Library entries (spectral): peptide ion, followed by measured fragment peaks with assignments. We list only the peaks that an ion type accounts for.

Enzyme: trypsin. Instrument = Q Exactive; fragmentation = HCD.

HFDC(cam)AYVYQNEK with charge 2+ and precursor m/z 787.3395
[101.072,17] (Imm-Q)
[102.055,9] (Imm-E)
[110.072,100] (Imm-H)
[129.102,26] (y1-H2O)
[130.086,11] (y1-NH3)
[136.076,21] (Imm-Y)
[147.113,32] (y1)
[244.093,6] (internal-NE)
[257.140,46] (a2)
[285.135,71] (b2)
[372.183,5] (y3-H2O)
[373.174,7] (y3-NH3)
[382.151,8] (b3-H2O)
[390.201,29] (y3)
[400.159,20] (b3)
[501.230,9] (y4-NH3)
[518.259,9] (y4)
[631.233,7] (b5)
[681.326,35] (y5)
[778.346,8] (precursor-H2O++)
[778.833,10] (precursor-NH3++)
[780.383,7] (y6)
[794.294,25] (b6)
[865.365,11] (a7)
[893.367,36] (b7)
[1014.486,8] (y8)
[1056.427,10] (b8)
[1174.526,21] (y9)
[1184.468,8] (b9)
[1289.533,41] (y10)
[1436.605,21] (y11)
Assignment confidence: confident, 99%